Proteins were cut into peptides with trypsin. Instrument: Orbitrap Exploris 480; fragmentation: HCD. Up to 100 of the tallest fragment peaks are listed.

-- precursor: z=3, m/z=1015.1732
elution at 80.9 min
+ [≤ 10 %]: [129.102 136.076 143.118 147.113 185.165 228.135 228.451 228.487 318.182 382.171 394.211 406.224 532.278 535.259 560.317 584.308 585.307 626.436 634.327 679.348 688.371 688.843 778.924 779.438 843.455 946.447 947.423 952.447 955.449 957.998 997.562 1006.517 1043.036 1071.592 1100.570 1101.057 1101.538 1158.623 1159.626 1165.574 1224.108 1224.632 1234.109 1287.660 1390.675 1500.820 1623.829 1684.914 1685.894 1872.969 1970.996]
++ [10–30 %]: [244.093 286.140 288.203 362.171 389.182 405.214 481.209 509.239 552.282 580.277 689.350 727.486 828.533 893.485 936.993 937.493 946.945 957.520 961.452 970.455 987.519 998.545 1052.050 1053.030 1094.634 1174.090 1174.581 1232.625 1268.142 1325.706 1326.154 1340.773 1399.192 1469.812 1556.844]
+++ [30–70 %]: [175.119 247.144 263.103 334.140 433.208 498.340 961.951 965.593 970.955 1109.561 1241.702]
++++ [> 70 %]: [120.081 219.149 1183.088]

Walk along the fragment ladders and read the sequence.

Precursor m/z = 1015.1732, charge = 3+, neutral mass = 3042.498 Da.

y series, C-terminal end first, starting from the mass of water plus a proton (19.018):
y1 175.119: +156.101 = R
y2 288.203: +113.084 = L/I
y4 498.340: +210.137 = maybe L/I + P; order not shown
y5 626.436: +128.096 = K
y6 727.486: +101.050 = T
y7 828.533: +101.047 = T
y8 965.593: +137.060 = H
y9 1094.634: +129.041 = E
y10 1241.702: +147.068 = F
y11 1340.773: +99.071 = V
y12 1469.812: +129.039 = E
y13 1556.844: +87.032 = S
y14 1684.914: +128.070 = Q
Taking the last y ion from MH+ leaves 1358.59 = an unassigned stretch

b ions, from the N-terminus, starting at a proton (1.007):
b2 247.144: +246.137 = maybe F + V; order not shown
b3 394.211: +147.067 = F
b4 509.239: +115.028 = D
b5 580.277: +71.038 = A
b6 679.348: +99.071 = V

Given the precursor mass, the b ion at 679.348 and the y ion at 1684.914 break bonds that are 680.25 apart: an unassigned stretch

That gives [gap 246.137]FDAV[gap 680.25]QSEVFEHTTK[gap 210.137]LR; these steps do not settle the rest. Each L may be isoleucine.

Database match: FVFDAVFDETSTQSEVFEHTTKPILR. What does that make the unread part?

246.137: FV, 246.137 by calculation
680.25: FDETST, 680.265 by calculation
210.137: PI, 210.137 by calculation
The peptide's calculated mass is 3042.497 Da.

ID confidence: 0.99
Peak identities:
F immonium	120.081
a2	219.149
y20^2	1183.088
b2	247.144
y4	498.340
FDA internal	334.140
y1	175.119
VFDA internal	433.208
y19^2	1109.561
y10	1241.702
y8	965.593
FD internal	263.103
b5	580.277
y17^2	987.519
y21^2	1232.625
y7	828.533
y13	1556.844
y20-NH3^2	1174.581
y18^2	1052.050
y16^2 13C	937.493
y11	1340.773
y9	1094.634
b4	509.239
y2	288.203
a5	552.282
y16^2	936.993
y6	727.486
y22^2	1268.142
y24^2	1399.192
VFD internal	362.171
DAV internal	286.140
y15^2	893.485
y20-H2O^2	1174.090
y12	1469.812
b6	679.348
y5	626.436
y18-H2O^2	1043.036
AVF internal	318.182
y14	1684.914
b3	394.211
y24-NH3^2	1390.675
y21-NH3^2	1224.108
y13^2	778.924
y16	1872.969